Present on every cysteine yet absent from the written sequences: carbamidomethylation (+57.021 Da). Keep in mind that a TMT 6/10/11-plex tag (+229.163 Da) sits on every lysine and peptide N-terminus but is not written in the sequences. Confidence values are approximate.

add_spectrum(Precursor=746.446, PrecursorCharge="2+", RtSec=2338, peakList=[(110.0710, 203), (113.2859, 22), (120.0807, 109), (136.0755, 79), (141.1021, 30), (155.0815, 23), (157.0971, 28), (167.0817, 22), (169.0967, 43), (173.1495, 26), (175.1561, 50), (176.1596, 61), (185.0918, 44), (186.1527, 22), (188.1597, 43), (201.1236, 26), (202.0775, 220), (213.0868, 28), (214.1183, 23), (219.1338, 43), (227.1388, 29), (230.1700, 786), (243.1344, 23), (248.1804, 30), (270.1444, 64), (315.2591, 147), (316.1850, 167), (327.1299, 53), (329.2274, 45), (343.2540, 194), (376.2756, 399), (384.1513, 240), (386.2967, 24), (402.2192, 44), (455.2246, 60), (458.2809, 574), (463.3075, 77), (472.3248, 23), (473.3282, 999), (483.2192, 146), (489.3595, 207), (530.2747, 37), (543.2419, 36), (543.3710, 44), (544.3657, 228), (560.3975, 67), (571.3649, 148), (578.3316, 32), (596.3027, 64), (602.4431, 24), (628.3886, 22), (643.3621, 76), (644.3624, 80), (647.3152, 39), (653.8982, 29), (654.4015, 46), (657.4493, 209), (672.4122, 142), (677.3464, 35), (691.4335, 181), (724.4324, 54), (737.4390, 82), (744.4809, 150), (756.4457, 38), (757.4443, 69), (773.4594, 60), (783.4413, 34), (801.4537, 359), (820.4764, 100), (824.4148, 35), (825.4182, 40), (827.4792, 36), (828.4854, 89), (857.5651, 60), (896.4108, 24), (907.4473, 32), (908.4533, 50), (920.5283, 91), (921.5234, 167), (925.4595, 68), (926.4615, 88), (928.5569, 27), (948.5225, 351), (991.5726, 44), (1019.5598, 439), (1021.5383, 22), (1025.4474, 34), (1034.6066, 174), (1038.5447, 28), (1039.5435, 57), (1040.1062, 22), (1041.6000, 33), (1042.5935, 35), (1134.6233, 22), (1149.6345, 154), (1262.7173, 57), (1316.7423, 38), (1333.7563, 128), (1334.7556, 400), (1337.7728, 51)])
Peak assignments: 376.2756 (y1+); 473.3282 (y2+); 544.3657 (y3+); 691.4335 (y4+); 820.4764 (y5+); 921.5234 (y6+); 1034.6066 (y7+); 1149.6345 (y8+); 343.2540 (b1+); 458.2809 (b2+); 571.3649 (b3+); 672.4122 (b4+); 801.4537 (b5+); 948.5225 (b6+); 1019.5598 (b7+); 654.4015 (b4-H2O+); 783.4413 (b5-H2O+); 315.2591 (a1+); 543.3710 (a3+); 773.4594 (a5+); 920.5283 (a6+); 737.4390 (prec-H2O++); 141.1021 (AP-CO internal); 169.0967 (AP internal); 120.0807 (imm F); 230.1700 (cleaved tag)
Proposed peptide: IDLTQ[+0.9840]FAPK, secure
PTMs: deamidation on Q5; Formula: C64[13C]8H116N12[15N]2O19; Calculated mass: 1490.8750 Da; Share of listed intensity explained: 56%; Cleavages seen: 8 of 8; Order not fixed by the main ion series: none

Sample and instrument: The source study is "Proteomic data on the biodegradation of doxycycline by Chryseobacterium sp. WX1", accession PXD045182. Taxon: Chryseobacterium sp. P567. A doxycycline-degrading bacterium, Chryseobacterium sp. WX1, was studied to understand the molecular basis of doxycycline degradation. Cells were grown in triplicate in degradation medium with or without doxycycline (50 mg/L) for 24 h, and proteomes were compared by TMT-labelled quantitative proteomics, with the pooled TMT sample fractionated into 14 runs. Conditions of this sample: strain: WX1; material: cells; time: 24 h; medium: doxycycline degradation medium. The protease used was trypsin. The fragmentation method was HCD, and the measurements were made on Orbitrap Exploris 480.